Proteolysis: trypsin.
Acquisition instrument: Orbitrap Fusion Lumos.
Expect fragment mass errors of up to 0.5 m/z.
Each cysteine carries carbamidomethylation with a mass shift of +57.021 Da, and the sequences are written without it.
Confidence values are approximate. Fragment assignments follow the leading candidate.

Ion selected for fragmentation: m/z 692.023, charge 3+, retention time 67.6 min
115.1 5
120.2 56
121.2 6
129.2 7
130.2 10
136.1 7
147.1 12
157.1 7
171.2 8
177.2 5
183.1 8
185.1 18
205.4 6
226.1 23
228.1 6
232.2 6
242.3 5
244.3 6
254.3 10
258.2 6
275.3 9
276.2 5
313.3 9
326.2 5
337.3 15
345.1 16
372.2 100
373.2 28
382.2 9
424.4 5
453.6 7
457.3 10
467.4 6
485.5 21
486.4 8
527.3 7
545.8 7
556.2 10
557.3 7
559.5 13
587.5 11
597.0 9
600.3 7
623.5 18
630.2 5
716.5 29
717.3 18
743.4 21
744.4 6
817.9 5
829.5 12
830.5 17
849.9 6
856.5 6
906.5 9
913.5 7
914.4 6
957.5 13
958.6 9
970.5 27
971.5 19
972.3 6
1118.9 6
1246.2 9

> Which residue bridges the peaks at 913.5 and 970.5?
Spacing 57.0 -> glycine (G), residue mass 57.0.

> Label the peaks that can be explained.
y1+ 147.1; y2+ 275.3; y3+ 372.2; y5+ 556.2; y6+ 716.5; y7+ 829.5; y9+ 957.5; b2+ 254.3; b7+ 743.4; b8+ 856.5; b9+ 913.5; b9++ 457.3; b10+ 970.5; b11++ 559.5; b13++ 623.5; y1-NH3+ 130.2; y2-NH3+ 258.2; a2+ 226.1; imm. F 120.2; y3+ M+1 373.2; b7+ M+1 744.4; y9+ M+1 958.6; b10+ M+1 971.5

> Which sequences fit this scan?
RPEVM(+15.99)GGLGGFGALCALPQK
Posterior probability: 0.99

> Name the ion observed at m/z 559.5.
The identity of the m/z 559.5 peak is b11++: the first 11 residues (RPEVMGGLGGF), charge 2+.

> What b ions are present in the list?
b2, b7, b8, b9, b10, b11 and b13.

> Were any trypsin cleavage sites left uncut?
None.